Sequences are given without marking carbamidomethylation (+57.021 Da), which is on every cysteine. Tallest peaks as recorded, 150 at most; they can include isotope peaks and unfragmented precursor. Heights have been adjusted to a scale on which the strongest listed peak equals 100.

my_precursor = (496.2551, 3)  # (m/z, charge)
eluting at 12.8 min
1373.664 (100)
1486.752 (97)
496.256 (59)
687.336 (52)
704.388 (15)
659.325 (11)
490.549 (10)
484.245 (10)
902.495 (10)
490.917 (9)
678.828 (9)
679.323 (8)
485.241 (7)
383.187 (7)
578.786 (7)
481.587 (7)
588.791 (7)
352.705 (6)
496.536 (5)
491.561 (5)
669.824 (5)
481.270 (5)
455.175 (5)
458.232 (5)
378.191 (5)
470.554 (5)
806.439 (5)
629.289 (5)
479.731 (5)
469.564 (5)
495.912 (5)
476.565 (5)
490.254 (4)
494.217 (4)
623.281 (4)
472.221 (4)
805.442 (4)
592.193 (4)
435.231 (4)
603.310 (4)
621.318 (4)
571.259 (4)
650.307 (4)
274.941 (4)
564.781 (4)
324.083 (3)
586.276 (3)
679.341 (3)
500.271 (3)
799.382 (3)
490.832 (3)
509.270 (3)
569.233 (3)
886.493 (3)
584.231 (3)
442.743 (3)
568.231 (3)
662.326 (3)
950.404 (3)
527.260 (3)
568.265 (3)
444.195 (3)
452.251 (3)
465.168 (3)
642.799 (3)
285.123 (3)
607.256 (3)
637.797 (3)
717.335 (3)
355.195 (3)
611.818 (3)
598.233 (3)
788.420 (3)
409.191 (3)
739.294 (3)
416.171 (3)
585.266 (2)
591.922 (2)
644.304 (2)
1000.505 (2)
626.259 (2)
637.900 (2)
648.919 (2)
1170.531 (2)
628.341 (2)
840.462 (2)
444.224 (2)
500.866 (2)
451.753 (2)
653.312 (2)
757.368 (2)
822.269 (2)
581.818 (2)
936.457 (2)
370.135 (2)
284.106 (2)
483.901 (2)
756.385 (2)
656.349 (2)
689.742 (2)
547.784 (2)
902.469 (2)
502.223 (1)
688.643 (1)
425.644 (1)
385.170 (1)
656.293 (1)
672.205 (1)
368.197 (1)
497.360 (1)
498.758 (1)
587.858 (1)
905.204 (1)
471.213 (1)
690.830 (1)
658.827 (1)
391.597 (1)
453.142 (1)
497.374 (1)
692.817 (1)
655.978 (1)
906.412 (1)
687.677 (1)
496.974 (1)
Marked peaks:
mz,ion
704.388,y6
352.705,y6++
805.442,y7 +T
902.495,y8 +P
451.753,y8++
658.827,y12++
1373.664,y13 +G
687.336,y13++
471.213,b5
585.266,b6 +N
788.420,y7-NH3
442.743,y8-H2O++
564.781,y10-NH3++
621.318,y11-H2O++
650.307,y12-NH3++
678.828,y13-NH3++
568.231,b6-NH3
662.326,b13-NH3++
490.254,parent-H2O+++
496.256,parent+++
1486.752,parent
Candidate: LGGNENPTSNDLKK
Reliability: fairly confident, 90%
Lower-ranked matches: none close
Modifications: none | Theoretical neutral mass: 1485.7423 Da | Error: +0.8 ppm | Intensity explained: 54% | Cleavages seen: 6 of 13 | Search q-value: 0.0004 | Residues whose order the peaks leave open: G3-E5, S9-K14

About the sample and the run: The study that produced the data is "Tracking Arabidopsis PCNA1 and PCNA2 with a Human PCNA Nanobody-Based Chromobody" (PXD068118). Source species: Arabidopsis thaliana. Digestion was done with trypsin. The peptides were measured on timsTOF Pro 2.